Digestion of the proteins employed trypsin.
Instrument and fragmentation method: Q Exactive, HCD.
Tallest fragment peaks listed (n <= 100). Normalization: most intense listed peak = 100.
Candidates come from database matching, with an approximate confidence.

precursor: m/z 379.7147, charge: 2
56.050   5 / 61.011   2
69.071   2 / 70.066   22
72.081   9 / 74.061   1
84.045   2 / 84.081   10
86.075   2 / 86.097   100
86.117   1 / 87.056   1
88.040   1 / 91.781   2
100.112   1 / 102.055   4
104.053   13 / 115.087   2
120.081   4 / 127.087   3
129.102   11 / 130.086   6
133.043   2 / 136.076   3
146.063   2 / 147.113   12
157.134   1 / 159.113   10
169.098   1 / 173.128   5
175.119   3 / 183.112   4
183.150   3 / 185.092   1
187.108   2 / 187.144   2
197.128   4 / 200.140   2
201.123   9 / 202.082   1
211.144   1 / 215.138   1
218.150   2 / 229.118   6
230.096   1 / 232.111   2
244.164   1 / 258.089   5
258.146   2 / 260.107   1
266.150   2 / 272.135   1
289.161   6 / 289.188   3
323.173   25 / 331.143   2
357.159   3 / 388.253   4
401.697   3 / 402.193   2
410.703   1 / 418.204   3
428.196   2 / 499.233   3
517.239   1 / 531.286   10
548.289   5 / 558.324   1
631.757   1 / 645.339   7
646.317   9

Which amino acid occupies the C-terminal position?
Lysine (K).

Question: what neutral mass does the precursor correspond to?
757.415 Da, the result of (m/z minus 1.00728) times 2.

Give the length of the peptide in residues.
Its length is 7 residues.

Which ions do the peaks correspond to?
147.113 is y1 +K, 218.150 is y2 +A, 289.188 is y3 +A, 388.253 is y4 +V, 548.289 is y5 +C(cam), 645.339 is y6 +P, 323.173 is y6++, 211.144 is b2 +LP, 129.102 is y1-H2O, 130.086 is y1-NH3, 200.140 is y2-H2O, 201.123 is y2-NH3, 183.150 is a2, 230.096 is int PC(cam)-CO, 232.111 is int C(cam)V-CO, 258.089 is int PC(cam), 260.107 is int C(cam)V, 331.143 is int C(cam)VA, 357.159 is int PC(cam)V, 428.196 is int PC(cam)VA, 499.233 is int PC(cam)VAA, 70.066 is imm P, 72.081 is imm V, 84.081 is imm K-NH3, 86.097 is imm L/I, 133.043 is imm C(cam)

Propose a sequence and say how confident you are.
LPC(cam)VAAK, almost certain

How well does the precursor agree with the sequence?
Calculated m/z 379.7151 implies an error of -1.1 ppm.

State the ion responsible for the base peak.
m/z 86.097 is due to imm L/I, that is, the immonium ion of leucine or isoleucine.

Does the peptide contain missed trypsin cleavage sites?
No site was missed.

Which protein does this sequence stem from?
Citrate synthase, mitochondrial (Cs, Q9CZU6), residues 209 to 215; it is shared, with other genes numbering 1.